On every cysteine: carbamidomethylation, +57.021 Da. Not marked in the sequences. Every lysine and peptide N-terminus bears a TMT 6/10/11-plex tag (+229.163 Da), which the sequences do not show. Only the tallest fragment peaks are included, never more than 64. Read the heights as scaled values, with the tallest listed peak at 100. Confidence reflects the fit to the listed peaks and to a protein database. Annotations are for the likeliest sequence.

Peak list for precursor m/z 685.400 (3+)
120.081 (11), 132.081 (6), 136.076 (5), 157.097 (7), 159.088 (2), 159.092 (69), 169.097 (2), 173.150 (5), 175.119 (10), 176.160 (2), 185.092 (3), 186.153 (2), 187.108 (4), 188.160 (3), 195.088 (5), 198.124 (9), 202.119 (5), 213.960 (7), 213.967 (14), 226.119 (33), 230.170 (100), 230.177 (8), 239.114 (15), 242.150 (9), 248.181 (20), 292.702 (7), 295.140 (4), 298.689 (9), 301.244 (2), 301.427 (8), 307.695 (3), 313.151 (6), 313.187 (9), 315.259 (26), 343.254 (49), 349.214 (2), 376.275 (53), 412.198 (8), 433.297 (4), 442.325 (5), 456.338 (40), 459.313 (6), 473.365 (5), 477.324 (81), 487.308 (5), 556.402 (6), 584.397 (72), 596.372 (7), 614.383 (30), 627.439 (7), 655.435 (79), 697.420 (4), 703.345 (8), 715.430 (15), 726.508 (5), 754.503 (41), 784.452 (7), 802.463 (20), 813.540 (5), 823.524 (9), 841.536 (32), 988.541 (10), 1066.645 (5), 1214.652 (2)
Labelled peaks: {"y1": 376.275, "y2": 477.324, "y3": 614.383, "y3++": 307.695, "y4": 715.430, "y5": 802.463, "y6": 988.541, "b1": 343.254, "b2": 456.338, "b3": 584.397, "b4": 655.435, "b5": 754.503, "b6": 841.536, "b8": 1066.645, "y2-H2O": 459.313, "y3-H2O": 596.372, "y3-H2O++": 298.689, "y4-H2O": 697.420, "y4-H2O++": 349.214, "y5-H2O": 784.452, "b6-H2O": 823.524, "a1": 315.259, "a3": 556.402, "a4": 627.439, "a5": 726.508, "a6": 813.540, "internal-SP-CO": 157.097, "internal-VS-H2O": 169.097, "internal-SP": 185.092, "internal-VS": 187.108, "internal-PQ-CO": 198.124, "internal-PQ": 226.119, "internal-TH": 239.114, "internal-IQ": 242.150, "internal-SPQ-H2O": 295.140, "internal-SPQ": 313.151, "internal-IQA": 313.187, "internal-PQW": 412.198, "imm. W": 159.092, "intact tag": 230.170}
Potential peptides: {"IIQAVSPQWSTHTK": 0.99}
Mods: only the fixed ones | Molecular formula: C88[13C]8H154N22[15N]2O25 | Bonds covered: 12 of 13 | From protein: Somatomedin-B and thrombospondin type-1 domain-containing protein (Sbspon, Q3UPR9) | Taxon: Mus musculus | Neutral mass: 2053.178 Da | Residues whose order the peaks leave open: P7-Q8

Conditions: Sample organism: Mus musculus. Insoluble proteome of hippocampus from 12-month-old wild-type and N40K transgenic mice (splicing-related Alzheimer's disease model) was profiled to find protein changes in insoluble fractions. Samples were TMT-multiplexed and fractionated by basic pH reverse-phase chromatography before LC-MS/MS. Protease for the digest: trypsin. Instrument used: Q Exactive HF. Fragmentation used: HCD.